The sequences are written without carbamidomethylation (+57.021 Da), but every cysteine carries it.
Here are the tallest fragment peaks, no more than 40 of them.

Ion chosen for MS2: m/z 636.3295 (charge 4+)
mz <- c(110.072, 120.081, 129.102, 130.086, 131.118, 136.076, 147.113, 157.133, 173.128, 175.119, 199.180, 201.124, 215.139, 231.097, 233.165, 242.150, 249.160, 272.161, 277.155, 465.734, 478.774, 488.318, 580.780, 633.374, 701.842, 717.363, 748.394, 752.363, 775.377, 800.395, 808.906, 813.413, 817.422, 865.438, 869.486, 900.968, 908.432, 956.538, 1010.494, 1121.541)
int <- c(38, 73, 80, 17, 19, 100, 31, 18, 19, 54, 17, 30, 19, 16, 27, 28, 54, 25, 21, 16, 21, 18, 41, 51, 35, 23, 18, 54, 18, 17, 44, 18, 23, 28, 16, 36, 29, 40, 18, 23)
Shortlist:
1) IQEENKAILTEITELCNRPDR [strong, 90%]
Modified residues: only the fixed ones
Elemental formula: C106H180N32O38S
Calculated monoisotopic mass: 2541.2857 Da
Cleavages seen: 9 of 20
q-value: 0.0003
Precursor neutral mass: 2541.289 Da
Order taken from the database: I1-Q2, E3-K6, E11-I12, T13-E14, L15-D20
Marked peaks: y(1) (175.119) | b(2) (242.150) | y(7)++ (465.734) | y(9)++ (580.780) | y(11)++ (701.842) | y(12)++ (752.363) | y(13)-NH3++ (800.395) | y(13)++ (808.906) | b(7) (813.413) | y(15)++ (900.968)

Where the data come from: Sample from Dreissena rostriformis bugensis. Recorded for this sample: material: digestive gland. Digested with trypsin. These spectra were measured on Q Exactive HF-X.